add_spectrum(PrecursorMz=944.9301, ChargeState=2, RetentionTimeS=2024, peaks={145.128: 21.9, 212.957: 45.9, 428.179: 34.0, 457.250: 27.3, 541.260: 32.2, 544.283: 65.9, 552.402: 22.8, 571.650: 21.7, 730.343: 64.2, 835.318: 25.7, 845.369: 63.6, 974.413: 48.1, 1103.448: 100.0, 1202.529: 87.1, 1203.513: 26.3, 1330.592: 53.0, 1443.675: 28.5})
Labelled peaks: 457.250 = y4 | 544.283 = y5 +S | 730.343 = y7 +GE | 845.369 = y8 +N[Deamidated] | 974.413 = y9 +E | 1103.448 = y10 +E | 1202.529 = y11 +V | 1330.592 = y12 +Q | 1443.675 = y13 +I | 428.179 = b5-18 | 541.260 = b6-18
Call: AADSTIQVEEN[Deamidated]GESPQGR, probability 99%
Modified residues: deamidation on N11 | Calculated monoisotopic mass: 1887.8446 Da | Mass error: +0.5 ppm | Intensity explained: 79% | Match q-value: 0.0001 | Species: Bos taurus

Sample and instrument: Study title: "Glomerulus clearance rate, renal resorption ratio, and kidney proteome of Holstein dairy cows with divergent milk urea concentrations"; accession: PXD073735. The sample material stems from Bos taurus. The sample: strain: German Holstein; material: kidney cortex and medulla; medium: total mixed ration, 15% crude protein. Peptides were generated by digestion with trypsin. Measurements were performed with Q Exactive HF as the instrument.